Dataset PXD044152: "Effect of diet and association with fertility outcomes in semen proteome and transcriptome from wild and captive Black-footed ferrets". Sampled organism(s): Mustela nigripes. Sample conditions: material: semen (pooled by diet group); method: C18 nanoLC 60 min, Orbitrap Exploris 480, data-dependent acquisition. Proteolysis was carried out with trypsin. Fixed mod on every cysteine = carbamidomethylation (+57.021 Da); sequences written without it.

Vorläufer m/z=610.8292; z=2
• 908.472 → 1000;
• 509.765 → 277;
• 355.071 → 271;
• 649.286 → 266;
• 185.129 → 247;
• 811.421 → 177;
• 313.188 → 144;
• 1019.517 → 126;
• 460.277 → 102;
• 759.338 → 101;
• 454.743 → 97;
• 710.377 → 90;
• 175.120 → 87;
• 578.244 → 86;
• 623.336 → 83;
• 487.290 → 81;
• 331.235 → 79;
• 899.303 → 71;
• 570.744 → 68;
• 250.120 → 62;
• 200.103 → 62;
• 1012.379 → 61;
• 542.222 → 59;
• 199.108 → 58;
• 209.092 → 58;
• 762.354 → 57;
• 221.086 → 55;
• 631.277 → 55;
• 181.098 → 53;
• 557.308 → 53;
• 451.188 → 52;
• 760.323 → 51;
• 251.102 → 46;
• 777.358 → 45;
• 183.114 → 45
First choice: LAQPTSYEAIK (prob. 99%)
Monoisotopic mass: 1219.6449 Da
Precursor error: -0.8 ppm
Bonds covered: 7 of 10
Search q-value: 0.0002
Source protein: Glyceraldehyde-3-phosphate dehydrogenase (GAPDHS, A0A8U0RYL2)
Neutral mass: 1219.644 Da
Assigned peaks:
181.098 internal PT-H2O
185.129 b2
199.108 internal PT
200.103 internal AQ
251.102 internal SY
313.188 b3
331.235 y3
454.743 y8 2+
460.277 y4
509.765 y9-H2O 2+
578.244 internal PTSYE
623.336 y5
649.286 internal PTSYEA
710.377 y6
811.421 y7
908.472 y8